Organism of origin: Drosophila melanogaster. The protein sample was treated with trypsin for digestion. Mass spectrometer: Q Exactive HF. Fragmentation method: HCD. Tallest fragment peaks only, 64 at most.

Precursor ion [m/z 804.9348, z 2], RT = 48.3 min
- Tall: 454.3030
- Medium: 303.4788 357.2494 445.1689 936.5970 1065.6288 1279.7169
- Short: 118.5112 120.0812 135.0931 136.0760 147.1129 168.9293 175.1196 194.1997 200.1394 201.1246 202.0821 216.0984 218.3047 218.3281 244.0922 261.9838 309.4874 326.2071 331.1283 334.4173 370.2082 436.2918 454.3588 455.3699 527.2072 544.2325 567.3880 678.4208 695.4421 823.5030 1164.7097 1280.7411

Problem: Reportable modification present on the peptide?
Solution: None.

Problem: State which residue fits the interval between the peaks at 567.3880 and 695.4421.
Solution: Spacing 128.0541 -> glutamine (Q), residue mass 128.0586.

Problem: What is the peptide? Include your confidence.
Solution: NSQDVELQQLPPLK (near certain)

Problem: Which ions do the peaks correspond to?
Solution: 147.1129 (y1), 357.2494 (y3), 454.3030 (y4), 567.3880 (y5), 695.4421 (y6), 823.5030 (y7), 936.5970 (y8), 1065.6288 (y9), 1164.7097 (y10), 1279.7169 (y11), 202.0821 (b2), 445.1689 (b4), 544.2325 (b5), 436.2918 (y4-H2O), 678.4208 (y6-NH3), 527.2072 (b5-NH3), 216.0984 (SQ internal), 244.0922 (QD internal), 370.2082 (LQQ internal)